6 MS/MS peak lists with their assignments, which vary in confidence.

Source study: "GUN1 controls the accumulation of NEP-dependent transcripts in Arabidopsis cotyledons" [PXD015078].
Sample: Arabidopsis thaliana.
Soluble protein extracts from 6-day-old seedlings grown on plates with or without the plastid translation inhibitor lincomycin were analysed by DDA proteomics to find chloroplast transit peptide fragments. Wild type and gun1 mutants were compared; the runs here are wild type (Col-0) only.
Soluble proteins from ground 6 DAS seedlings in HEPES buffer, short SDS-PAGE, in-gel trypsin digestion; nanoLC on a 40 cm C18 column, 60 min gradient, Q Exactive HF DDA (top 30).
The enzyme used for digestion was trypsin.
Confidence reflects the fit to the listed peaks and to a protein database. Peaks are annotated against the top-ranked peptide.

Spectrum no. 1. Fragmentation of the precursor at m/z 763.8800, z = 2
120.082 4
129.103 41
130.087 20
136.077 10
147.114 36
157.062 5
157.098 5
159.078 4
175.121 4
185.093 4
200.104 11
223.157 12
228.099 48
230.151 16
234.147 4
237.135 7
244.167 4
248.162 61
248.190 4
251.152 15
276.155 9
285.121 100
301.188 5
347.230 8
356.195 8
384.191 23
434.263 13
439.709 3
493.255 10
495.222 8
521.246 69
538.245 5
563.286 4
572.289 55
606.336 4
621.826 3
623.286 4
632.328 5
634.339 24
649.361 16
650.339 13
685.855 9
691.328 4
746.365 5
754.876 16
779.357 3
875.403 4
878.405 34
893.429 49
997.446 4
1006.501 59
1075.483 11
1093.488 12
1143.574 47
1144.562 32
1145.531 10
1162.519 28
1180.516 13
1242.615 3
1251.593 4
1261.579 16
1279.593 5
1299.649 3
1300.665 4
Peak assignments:
129.103,y1-H2O
130.087,y1-NH3
147.114,y1
157.062,b2
157.098,internal GV
200.104,a3
223.157,internal HI-CO
228.099,b3
230.151,y2-H2O
237.135,internal VH
248.162,y2
251.152,internal HI
285.121,b4
347.230,y3
356.195,a5
384.191,b5
434.263,y4
439.709,b9²⁺
493.255,a6
495.222,b10-NH3²⁺
521.246,b6
538.245,b11-H2O²⁺
563.286,y10-H2O²⁺
572.289,y10²⁺
606.336,a7
621.826,y11²⁺
632.328,y6-NH3
634.339,b7
649.361,y6
650.339,y12²⁺
685.855,y13²⁺
746.365,y7-H2O
754.876,prec-H2O²⁺
875.403,y8-H2O
878.405,b9
893.429,y8
1006.501,y9
1075.483,b11-H2O
1093.488,b11
1143.574,y10
1162.519,b12-H2O
1180.516,b12
1261.579,b13-H2O
1279.593,b13
1299.649,y12
Sequence: [Formyl]-GAAGVHIEDQSSVTK (prob. 0.90)

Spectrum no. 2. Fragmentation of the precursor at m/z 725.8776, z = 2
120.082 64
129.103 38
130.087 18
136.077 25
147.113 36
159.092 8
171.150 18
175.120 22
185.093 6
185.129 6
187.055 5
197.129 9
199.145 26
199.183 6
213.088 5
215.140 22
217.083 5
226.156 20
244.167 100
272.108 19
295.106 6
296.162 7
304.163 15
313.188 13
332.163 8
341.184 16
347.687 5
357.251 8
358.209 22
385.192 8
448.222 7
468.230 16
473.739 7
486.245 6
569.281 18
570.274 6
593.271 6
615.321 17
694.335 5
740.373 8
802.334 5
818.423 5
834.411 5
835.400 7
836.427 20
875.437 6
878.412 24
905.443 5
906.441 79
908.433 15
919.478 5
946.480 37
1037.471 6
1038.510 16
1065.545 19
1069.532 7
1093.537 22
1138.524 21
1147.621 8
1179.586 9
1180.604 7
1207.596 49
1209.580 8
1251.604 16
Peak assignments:
120.082,immonium F
129.103,y1-H2O
130.087,y1-NH3
136.077,immonium Y
147.113,y1
185.093,internal TT[Dehydrated]
187.055,b2-H2O
197.129,internal LT-H2O
215.140,internal LT
226.156,y2-H2O
244.167,y2
332.163,internal PYA
341.184,y3-NH3
358.209,y3
593.271,internal PYAFN
615.321,b6
836.427,y7
875.437,b8
919.478,y8
946.480,b9
1065.545,a10
1093.537,b10
1179.586,a11
1207.596,b11
Sequence: M[Oxidation]GLLTT[Dehydrated]PYAFNPK (prob. 0.70) / M[Oxidation]GLLT[Dehydrated]TPYAFNPK (prob. 0.15)

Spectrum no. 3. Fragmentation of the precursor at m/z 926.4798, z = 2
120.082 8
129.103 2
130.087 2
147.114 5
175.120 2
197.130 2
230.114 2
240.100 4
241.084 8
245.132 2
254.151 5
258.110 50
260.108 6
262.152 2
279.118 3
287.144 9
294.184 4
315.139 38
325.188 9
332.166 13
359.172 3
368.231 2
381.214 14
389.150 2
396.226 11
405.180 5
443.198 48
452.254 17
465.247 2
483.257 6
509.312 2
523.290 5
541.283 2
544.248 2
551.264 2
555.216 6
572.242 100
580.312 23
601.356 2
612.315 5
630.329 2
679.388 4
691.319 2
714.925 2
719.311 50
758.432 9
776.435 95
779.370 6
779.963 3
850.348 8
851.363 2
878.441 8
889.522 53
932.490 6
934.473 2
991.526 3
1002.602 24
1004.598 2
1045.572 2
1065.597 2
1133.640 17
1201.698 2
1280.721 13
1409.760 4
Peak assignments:
120.082,immonium F
129.103,y1-H2O
130.087,y1-NH3
147.114,y1
197.130,internal PV
230.114,internal AAS
241.084,internal Q[Ammonia-loss]E
245.132,internal MI
254.151,internal PVG
279.118,internal FM
294.184,y2
325.188,internal PVGA
332.166,b3
381.214,y3
396.226,internal PVGAA
443.198,b4
452.254,y4
483.257,internal PVGAAS
523.290,y5
544.248,a5
555.216,b5-NH3
572.242,b5
580.312,y6
679.388,y7
691.319,a6
719.311,b6
758.432,y8-H2O
776.435,y8
850.348,b7
889.522,y9
1002.602,y10
1133.640,y11
1280.721,y12
1409.760,y13
Sequence: LAM[Oxidation]Q[Ammonia-loss]EFMILPVGAASFK (prob. 0.70)

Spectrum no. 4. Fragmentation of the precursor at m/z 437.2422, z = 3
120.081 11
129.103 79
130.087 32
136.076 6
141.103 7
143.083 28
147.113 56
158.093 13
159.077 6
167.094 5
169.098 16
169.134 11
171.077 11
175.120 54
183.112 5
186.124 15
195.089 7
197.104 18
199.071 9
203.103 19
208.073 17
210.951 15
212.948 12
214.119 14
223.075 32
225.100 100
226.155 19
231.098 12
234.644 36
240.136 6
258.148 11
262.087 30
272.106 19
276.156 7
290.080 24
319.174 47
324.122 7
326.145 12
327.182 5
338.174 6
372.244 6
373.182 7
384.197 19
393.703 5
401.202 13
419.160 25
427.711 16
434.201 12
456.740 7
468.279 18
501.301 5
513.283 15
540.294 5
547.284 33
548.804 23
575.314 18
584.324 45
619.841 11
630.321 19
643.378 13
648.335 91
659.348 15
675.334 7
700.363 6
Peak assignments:
143.083,b2
158.093,y1-NH3
175.120,y1
186.124,a3
214.119,b3
234.644,y3²⁺
456.740,y7²⁺
468.279,y3
513.283,y8²⁺
540.294,y9-NH3²⁺
548.804,y9²⁺
575.314,y10-H2O²⁺
584.324,y10²⁺
619.841,y11²⁺
Sequence: AAAALK[Carbamidomethyl]GSDHRR (prob. 0.65) / AAAALKGSD[Carbamidomethyl]HRR (prob. 0.05)

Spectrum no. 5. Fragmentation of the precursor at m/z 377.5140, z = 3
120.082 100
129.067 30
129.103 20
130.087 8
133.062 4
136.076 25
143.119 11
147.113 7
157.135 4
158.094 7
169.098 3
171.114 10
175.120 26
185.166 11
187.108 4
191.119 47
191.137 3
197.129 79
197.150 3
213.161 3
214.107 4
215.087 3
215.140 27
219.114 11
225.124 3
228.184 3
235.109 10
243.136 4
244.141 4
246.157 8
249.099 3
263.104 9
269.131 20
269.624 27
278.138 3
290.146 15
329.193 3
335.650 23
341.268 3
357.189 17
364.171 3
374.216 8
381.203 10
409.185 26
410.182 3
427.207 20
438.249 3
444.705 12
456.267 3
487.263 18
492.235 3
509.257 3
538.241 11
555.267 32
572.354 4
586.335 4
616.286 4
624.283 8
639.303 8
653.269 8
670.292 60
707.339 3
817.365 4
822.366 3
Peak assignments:
120.082,immonium F
158.094,y1-NH3
175.120,y1
191.119,internal AF-CO
214.107,y3²⁺
215.140,a2
219.114,internal AF
225.124,b2-H2O
235.109,internal FD-CO
243.136,b2
263.104,internal FD
269.131,y4-H2O²⁺
269.624,y4-NH3²⁺
278.138,y4²⁺
290.146,y2
335.650,y5²⁺
409.185,y6²⁺
410.182,y3-NH3
427.207,y3
444.705,y7²⁺
492.235,y8-H2O²⁺
538.241,y4-NH3
555.267,y4
653.269,y5-NH3
670.292,y5
817.365,y6
Sequence: EIAFDQHS[Formyl]R (prob. 0.90)

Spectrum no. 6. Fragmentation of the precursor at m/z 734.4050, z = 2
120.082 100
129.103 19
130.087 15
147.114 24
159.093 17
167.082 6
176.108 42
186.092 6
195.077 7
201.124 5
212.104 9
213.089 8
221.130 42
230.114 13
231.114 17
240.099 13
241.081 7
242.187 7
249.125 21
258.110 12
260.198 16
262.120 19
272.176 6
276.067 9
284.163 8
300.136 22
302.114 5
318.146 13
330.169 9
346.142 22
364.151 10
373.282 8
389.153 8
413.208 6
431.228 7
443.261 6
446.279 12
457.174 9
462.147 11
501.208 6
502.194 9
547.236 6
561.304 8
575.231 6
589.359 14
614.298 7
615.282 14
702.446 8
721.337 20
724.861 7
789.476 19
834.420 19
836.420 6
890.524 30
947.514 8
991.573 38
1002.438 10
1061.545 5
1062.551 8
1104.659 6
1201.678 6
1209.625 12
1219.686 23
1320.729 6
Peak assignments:
120.082,immonium F
129.103,y1-H2O
130.087,y1-NH3
147.114,y1
201.124,internal SL
221.130,a2
231.114,b2-H2O
242.187,y2-H2O
249.125,b2
260.198,y2
330.169,internal TS[Formyl]L
346.142,b3-H2O
364.151,b3
373.282,y3
589.359,y5
702.446,y6
789.476,y7
890.524,y8
991.573,y9
1104.659,y10
1201.678,y11-H2O
1219.686,y11
1320.729,y12
Sequence: FTS[Formyl]LTTSLSELLK (prob. 0.90)